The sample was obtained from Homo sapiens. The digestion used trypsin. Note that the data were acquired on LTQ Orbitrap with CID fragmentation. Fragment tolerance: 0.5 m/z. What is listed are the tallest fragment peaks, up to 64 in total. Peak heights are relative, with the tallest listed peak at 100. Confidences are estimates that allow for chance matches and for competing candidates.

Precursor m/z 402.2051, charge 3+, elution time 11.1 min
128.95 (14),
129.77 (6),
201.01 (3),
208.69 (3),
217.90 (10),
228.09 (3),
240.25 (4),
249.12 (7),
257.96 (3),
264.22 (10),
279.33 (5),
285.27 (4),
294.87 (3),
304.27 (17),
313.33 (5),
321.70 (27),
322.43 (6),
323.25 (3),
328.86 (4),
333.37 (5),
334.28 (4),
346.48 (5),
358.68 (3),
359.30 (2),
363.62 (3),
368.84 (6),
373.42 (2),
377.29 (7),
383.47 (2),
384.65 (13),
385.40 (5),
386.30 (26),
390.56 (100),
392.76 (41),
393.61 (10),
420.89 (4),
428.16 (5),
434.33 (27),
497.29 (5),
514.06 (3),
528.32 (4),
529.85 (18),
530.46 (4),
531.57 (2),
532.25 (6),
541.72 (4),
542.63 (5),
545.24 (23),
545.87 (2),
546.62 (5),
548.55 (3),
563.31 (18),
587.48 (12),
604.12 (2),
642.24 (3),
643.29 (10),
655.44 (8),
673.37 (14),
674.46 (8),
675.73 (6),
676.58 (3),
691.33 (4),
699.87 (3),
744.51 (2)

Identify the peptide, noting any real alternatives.
KAGEQQETASR
Posterior probability: 99%
Could also be: none found

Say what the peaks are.
y4^2+	217.90
b6^2+	321.70
y3	333.37
b4 or b7^2+	386.30
y4	434.33
y10-18^2+	529.85
y5	563.31
y6-18	673.37
y6-18 13C	674.46
y6	691.33

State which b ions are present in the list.
b6.